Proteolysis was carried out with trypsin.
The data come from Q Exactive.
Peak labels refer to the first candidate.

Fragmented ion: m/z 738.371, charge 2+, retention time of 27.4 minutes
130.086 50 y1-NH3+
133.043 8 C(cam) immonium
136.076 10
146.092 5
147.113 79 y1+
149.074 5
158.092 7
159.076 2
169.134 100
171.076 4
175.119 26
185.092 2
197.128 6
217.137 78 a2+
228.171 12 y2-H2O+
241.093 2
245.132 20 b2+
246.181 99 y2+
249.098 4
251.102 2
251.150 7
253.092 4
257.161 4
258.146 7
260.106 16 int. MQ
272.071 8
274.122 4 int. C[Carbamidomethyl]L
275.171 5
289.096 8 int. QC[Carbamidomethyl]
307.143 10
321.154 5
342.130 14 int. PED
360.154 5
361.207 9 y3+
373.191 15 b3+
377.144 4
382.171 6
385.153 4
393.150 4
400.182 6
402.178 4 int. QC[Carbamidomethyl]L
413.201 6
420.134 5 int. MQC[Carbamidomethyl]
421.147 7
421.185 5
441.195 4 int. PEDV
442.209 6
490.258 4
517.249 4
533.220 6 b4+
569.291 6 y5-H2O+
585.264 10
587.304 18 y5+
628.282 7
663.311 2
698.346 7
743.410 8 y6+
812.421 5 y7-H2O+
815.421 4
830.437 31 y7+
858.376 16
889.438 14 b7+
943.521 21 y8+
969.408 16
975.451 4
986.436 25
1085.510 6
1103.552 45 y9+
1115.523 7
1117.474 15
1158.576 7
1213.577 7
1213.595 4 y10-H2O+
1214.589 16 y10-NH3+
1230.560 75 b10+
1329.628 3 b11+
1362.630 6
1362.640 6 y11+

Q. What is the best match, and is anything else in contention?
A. LMQC[Carbamidomethyl]LSRPEDVK - 0.99

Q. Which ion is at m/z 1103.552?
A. The peak at m/z 1103.552 belongs to y9+, i.e. the last 9 residues (CLSRPEDVK), charge 1+.

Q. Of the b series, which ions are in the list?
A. b2, b3, b4, b7, b10 and b11.

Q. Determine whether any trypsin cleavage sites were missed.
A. Missed cleavages: none.